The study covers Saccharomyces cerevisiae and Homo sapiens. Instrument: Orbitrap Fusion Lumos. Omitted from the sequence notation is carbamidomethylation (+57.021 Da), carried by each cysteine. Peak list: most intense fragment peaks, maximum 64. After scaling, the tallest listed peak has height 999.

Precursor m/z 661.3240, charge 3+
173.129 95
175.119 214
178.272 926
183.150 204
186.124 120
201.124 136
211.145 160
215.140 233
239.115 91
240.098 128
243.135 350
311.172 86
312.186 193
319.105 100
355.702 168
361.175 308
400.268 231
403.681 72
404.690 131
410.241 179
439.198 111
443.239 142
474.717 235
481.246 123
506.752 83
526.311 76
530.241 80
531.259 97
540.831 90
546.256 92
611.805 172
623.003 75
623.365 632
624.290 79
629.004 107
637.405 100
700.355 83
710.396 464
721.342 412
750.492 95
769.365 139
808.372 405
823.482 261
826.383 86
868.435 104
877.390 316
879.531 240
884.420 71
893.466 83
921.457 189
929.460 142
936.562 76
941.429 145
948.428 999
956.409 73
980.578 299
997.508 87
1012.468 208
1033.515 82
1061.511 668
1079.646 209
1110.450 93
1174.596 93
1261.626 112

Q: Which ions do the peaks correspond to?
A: b8 at 948.428, b9 at 1061.511, y6-98 at 623.365, y7-98 at 710.396, y6 at 721.342, y7 at 808.372, b7 at 877.390, y6^2 at 361.175, y8-98 at 823.482, b8^2 at 474.717, y3 at 400.268, y1 at 175.119, y6-98^2 at 312.186, y8 at 921.457, y7-98^2 at 355.702, internal LS at 201.124, y7^2 at 404.690, b11 at 1261.626, b7^2 at 439.198, b9^2 at 531.259, internal LS-28 at 173.129, b10 at 1174.596, b9-64 at 997.508, a9 at 1033.515, b4 at 530.241, y5 at 624.290, y5-98 at 526.311, y9-98 at 936.562, b6^2 at 403.681, b8-64 at 884.420

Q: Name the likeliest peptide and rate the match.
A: RPM(+15.99)EFEAALLSPGS(+79.97)PKR (confidence 0.99)

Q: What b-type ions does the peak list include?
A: b4, b6, b7, b8, b9, b10 and b11.

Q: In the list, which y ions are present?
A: y1, y3, y5, y6, y7 and y8.

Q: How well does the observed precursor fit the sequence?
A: The expected m/z is 661.3237, making the error +0.5 ppm.